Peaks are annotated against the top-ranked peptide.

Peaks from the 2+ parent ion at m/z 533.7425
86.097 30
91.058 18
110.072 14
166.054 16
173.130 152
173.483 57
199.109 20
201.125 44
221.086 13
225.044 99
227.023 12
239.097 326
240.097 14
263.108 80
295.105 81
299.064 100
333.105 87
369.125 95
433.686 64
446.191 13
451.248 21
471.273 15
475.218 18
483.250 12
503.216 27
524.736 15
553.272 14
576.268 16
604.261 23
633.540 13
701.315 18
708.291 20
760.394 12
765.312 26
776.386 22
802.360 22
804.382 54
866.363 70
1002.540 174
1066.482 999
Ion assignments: 166.054 is y1 +M[Oxidation] | 263.108 is y2 +P | 708.291 is y7 | 765.312 is y8 +G | 866.363 is y9 +T | 433.686 is y9²⁺ | 201.125 is b2 +SL | 553.272 is b6 | 804.382 is b9 +GGH | 199.109 is y2-CH4SO | 701.315 is y8-CH4SO | 802.360 is y9-CH4SO | 173.130 is a2 | 776.386 is a9 | 524.736 is prec-H2O²⁺ | 1066.482 is prec | 86.097 is Imm-L/I | 110.072 is Imm-H
Top hit: SLTGGHGGHPM[Oxidation]
Confidence: 99%
Formula: C43H67N15O15S | Mass error: +4.0 ppm | Backbone bonds with an ion: 6 of 10 | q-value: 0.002 | Source protein: Splicing factor 1 (SF1, Q15637) | Location: 403-413 | Taxon: Homo sapiens

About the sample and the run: In terms of species, the sample is from Homo sapiens. These peptides were analyzed without prior protease digestion. Spectra were acquired on Orbitrap Fusion.